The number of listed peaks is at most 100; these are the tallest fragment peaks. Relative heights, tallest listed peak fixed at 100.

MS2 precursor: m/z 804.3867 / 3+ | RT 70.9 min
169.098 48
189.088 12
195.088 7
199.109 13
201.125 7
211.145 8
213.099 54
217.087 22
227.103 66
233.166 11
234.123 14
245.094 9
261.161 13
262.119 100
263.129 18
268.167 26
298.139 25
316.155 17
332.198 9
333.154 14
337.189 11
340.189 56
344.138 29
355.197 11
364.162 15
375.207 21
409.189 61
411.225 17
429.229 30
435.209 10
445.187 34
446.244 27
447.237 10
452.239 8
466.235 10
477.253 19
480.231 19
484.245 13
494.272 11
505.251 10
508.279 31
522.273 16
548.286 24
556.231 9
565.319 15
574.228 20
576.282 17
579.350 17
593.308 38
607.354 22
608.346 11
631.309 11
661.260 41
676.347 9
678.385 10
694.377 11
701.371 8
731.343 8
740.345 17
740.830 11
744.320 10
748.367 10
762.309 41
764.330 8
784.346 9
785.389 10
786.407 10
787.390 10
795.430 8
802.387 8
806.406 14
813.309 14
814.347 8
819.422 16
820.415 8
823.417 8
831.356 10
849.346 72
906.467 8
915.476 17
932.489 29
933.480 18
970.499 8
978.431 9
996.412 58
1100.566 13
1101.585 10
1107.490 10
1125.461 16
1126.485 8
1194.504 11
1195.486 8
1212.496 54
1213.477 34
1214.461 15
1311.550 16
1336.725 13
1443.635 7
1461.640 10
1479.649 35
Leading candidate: FNFLAPELPAVSEFSTSETMGH
Reliability: 99%
Modifications: none; Elemental formula: C109H159N25O35S; Calculated mass: 2410.1151 Da; Explained intensity: 61%; Bonds covered: 16 of 21; Source protein: Trifunctional enzyme subunit beta, mitochondrial (HADHB, P55084); Position in protein: 204-225; Organism: Homo sapiens; Order not shown by the fragments: F1-N2, P6-L8, P9-A10, G21-H22
Peak identities: 169.098 is int(AP), 189.088 is int(ST), 195.088 is y2-H2O, 199.109 is int(PE-CO), 211.145 is int(LP), 213.099 is y2, 227.103 is int(PE), 233.166 is int(FL-CO), 234.123 is a2, 245.094 is b2-NH3, 261.161 is int(FL), 262.119 is b2, 268.167 is int(PAV), 298.139 is int(APE), 332.198 is int(FLA), 340.189 is int(PEL), 344.138 is y3, 355.197 is int(PAVS), 409.189 is b3, 411.225 is int(LAPE), 445.187 is y4, 505.251 is b4-NH3, 508.279 is int(PELPA), 522.273 is b4, 574.228 is y5, 576.282 is b5-NH3, 593.308 is b5, 631.309 is int(PAVSEF), 661.260 is y6, 762.309 is y7, 802.387 is b7-NH3, 849.346 is y8, 915.476 is b8-NH3, 932.489 is b8, 996.412 is y9, 1100.566 is b10, 1125.461 is y10, 1212.496 is y11, 1311.550 is y12, 1461.640 is y14-H2O, 1479.649 is y14

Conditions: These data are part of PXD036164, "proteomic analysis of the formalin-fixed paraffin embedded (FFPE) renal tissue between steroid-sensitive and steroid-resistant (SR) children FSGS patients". Material from Homo sapiens was analysed. Conditions of this sample: material: kidney biopsy, formalin-fixed paraffin-embedded; clinical group: focal segmental glomerulosclerosis (children). Enzyme used for proteolysis: trypsin. Acquired on Q Exactive HF with HCD.